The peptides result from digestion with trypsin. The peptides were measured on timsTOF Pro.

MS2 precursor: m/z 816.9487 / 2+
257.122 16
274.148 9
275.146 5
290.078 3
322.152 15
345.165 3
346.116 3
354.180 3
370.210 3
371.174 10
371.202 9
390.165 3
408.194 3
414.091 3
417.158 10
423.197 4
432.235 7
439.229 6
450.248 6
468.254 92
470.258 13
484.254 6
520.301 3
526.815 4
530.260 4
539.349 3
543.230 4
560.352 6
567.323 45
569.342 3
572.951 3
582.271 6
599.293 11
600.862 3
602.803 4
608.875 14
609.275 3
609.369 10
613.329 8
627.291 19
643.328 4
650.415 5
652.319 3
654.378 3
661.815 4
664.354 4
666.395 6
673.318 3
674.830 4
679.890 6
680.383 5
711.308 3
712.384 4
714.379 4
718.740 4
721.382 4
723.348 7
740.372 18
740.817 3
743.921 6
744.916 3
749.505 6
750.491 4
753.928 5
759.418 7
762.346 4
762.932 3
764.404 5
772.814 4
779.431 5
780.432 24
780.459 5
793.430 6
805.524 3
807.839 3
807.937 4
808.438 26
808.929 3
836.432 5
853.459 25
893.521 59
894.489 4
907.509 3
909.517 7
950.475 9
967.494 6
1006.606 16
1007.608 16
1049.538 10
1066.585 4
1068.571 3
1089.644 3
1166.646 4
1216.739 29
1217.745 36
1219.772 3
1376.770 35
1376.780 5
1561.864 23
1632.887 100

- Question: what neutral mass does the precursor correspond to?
  The value is 1631.883 Da, the product of (m/z − 1.00728) and 2.

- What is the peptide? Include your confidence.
  1. AGQC(+57.02)PLLLNVVPSHK | near certain

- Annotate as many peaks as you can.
  371.202 y3
468.254 y4
567.323 y5
666.395 y6
780.432 y7
893.521 y8
1006.606 y9
560.352 y10++
1216.739 y11
608.875 y11++
1376.770 y12
1561.864 y14
257.122 b3
417.158 b4
627.291 b6
740.372 b7
853.459 b8
967.494 b9
1066.585 b10
354.180 y3-NH3
450.248 y4-H2O
679.890 y12-H2O++
680.383 y12-NH3++
743.921 y13-H2O++
609.275 b6-H2O
723.348 b7-NH3
836.432 b8-NH3
950.475 b9-NH3
1049.538 b10-NH3
599.293 a6
712.384 a7
807.937 precursor-H2O++
808.438 precursor-NH3++
1632.887 precursor
322.152 int(PSH)
346.116 int(GQC(+57.02))
371.174 int(C(+57.02)PL)
1007.608 y9 isotope
1217.745 y11 isotope

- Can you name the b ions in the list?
  b3, b4, b6, b7, b8, b9 and b10.

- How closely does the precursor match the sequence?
  The deviation from the calculated m/z of 816.9481 is +0.7 ppm.

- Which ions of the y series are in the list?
  y3, y4, y5, y6, y7, y8, y9, y10, y11, y12 and y14.

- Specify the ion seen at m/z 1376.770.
  The ion observed at m/z 1376.770 is y12. It represents the last 12 residues (CPLLLNVVPSHK), charge 1+.